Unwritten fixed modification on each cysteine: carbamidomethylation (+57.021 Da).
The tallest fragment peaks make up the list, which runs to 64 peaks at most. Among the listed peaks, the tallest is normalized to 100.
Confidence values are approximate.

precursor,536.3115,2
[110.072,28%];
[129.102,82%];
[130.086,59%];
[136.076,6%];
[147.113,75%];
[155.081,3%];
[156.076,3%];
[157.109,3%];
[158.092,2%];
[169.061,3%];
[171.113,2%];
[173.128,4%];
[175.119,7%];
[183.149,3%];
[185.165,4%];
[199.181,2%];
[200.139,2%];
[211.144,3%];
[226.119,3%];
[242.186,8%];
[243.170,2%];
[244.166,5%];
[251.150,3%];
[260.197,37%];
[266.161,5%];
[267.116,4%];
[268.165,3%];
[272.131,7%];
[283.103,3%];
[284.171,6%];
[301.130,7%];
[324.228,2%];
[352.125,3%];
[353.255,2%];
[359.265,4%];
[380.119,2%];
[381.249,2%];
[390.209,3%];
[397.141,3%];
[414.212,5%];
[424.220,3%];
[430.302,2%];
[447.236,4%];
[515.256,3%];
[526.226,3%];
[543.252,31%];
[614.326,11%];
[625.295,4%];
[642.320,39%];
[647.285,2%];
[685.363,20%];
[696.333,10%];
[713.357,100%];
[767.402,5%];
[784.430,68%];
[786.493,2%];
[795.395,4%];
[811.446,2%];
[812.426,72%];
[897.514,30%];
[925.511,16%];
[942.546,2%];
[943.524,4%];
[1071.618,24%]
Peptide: REQEVAVLK
Certainty: 0.99
Alternatives: none
Modifications: none | Calculated monoisotopic mass: 1070.6084 Da | Backbone bonds with an ion: 6 of 8 | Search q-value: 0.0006 | Observed mass: 1070.608 Da | Residues whose order the peaks leave open: R1-Q3
Peaks accounted for: 129.102 [y1-H2O], 130.086 [y1-NH3], 147.113 [y1], 171.113 [internal VA], 242.186 [y2-H2O], 243.170 [y2-NH3], 260.197 [y2], 272.131 [b4++], 359.265 [y3], 414.212 [b3], 430.302 [y4], 515.256 [a4], 526.226 [b4-NH3], 543.252 [b4], 614.326 [a5], 625.295 [b5-NH3], 642.320 [b5], 685.363 [a6], 696.333 [b6-NH3], 713.357 [b6], 784.430 [a7], 795.395 [b7-NH3], 812.426 [b7], 897.514 [a8], 925.511 [b8], 1071.618 [precursor]

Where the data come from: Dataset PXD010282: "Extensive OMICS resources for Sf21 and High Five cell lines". Species in the dataset: Spodoptera frugiperda and Trichoplusia ni. Conditions of this sample: strain: Sf21; material: cells; extract: tryptic peptides, high pH reversed-phase prefractionated; method: MaxQuant Andromeda peak list, HCD FTMS. Digested with trypsin. Where isotope peaks gave a fragment's charge, it was converted to its singly charged m/z.